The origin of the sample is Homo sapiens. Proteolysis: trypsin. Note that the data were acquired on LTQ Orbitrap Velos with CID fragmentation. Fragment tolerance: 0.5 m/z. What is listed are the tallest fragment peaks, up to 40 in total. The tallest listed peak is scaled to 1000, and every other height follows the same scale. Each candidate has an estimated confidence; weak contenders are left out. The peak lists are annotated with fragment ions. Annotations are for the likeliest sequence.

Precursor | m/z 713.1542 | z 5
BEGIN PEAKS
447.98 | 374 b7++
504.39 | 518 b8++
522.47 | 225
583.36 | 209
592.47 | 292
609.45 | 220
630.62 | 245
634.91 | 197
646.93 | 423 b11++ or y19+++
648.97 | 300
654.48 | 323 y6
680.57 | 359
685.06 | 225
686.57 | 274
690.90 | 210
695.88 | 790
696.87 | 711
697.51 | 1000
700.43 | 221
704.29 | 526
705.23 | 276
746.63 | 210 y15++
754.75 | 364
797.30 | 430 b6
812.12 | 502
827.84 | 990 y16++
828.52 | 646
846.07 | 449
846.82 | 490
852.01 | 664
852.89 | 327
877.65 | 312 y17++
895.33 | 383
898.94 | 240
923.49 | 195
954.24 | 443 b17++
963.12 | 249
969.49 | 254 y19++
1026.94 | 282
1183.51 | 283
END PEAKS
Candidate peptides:
1. RPHDYQPLPGMSEN[Deamidated]PSVYVPGVVSTVVPDSAHK isolated at M+1 | 90%
PTMs: deamidation on N14; Chemical formula: C158H242N42O50S; Monoisotopic mass: 3559.7406 Da; Intensity explained: 27%; Cleavages seen: 8 of 32; Protein match: Splicing factor U2AF 65 kDa subunit (U2AF2, P26368); Order not fixed by the main ion series: R1-Q6, P9-N14, P15-S16, V19-V27, P28-K33